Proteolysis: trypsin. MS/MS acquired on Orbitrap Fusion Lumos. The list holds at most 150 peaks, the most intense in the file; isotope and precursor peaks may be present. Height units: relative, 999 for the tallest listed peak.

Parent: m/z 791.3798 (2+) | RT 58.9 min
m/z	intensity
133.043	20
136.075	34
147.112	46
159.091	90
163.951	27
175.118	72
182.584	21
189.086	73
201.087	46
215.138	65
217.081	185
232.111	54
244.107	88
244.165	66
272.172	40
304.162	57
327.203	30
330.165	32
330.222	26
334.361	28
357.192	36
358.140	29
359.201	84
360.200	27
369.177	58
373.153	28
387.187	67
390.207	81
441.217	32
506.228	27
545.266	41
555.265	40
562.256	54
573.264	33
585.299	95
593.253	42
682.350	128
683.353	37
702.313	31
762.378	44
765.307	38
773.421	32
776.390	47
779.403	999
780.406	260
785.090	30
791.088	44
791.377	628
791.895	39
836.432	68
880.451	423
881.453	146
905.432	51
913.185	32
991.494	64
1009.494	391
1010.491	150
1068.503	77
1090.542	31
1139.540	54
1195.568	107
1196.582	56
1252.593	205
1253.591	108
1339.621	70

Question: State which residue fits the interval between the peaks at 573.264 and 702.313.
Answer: For a gap of 129.049, the match is glutamate (E), with residue mass 129.043.

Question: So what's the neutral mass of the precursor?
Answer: 1580.745 Da. Working: subtract the proton mass 1.00728 from the m/z, then multiply by 2.

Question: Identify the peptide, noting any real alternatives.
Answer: SEIGWETPPPESPR (prob. 99%)

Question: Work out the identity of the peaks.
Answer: 779.40 is y7, 791.38 is precursor^2, 880.45 is y8, 1009.49 is y9, 780.41 is y7+i, 1252.59 is y11, 217.08 is b2, 1010.49 is y9+i, 881.45 is y8+i, 682.35 is y6, 1253.59 is y11+i, 1195.57 is y10, 585.30 is y5, 159.09 is immonium W, 244.11 is GW internal, 359.20 is y3, 390.21 is y7^2, 189.09 is a2, 175.12 is y1, 387.19 is b4, 991.49 is y9-H2O, 369.18 is b4-H2O, 1196.58 is y10+i, 762.38 is y7-NH3, 272.17 is y2, 683.35 is y6+i, 357.19 is IGW internal, 573.26 is b5, 330.17 is b3, 702.31 is b6

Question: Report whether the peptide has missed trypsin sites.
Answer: The peptide contains none.

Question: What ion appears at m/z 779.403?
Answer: The peak at m/z 779.403 is y7: the last 7 residues (PPPESPR), charge 1+.

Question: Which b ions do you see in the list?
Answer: b2, b3, b4, b5 and b6.

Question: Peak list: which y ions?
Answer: y1, y2, y3, y5, y6, y7, y8, y9, y10 and y11.